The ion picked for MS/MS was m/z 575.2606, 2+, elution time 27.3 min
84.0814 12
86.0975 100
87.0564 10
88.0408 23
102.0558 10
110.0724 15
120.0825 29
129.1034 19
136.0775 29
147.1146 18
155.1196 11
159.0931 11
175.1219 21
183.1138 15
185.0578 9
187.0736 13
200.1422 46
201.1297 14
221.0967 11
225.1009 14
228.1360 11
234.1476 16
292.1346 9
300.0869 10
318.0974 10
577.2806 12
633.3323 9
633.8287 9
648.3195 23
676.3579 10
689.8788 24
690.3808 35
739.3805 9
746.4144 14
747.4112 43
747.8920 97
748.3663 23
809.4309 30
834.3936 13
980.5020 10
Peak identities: 86.0975 = imm(L/I), 88.0408 = imm(D), 648.3195 = y5+, 175.1219 = y1+, 834.3936 = y6+, 187.0736 = b2+, 577.2806 = y4+, 159.0931 = imm(W), 102.0558 = imm(E)
ID: ADEWAC(cam)ELR
How sure: 0.99
Lower-ranked matches: none close
Modified residues: carbamidomethylation on C6
Chemical formula: C48H72N14O17S
Theoretical neutral mass: 1148.4921 Da
Mass error: +12.7 ppm
Matched intensity: 27%
Bond coverage: 5 of 8
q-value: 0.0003
Observed mass: 1148.507 Da

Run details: Sample origin: Homo sapiens. Recorded for this sample: strain: HK-2; material: cells. The sample was digested using trypsin. How were the spectra acquired? On Q Exactive, using HCD.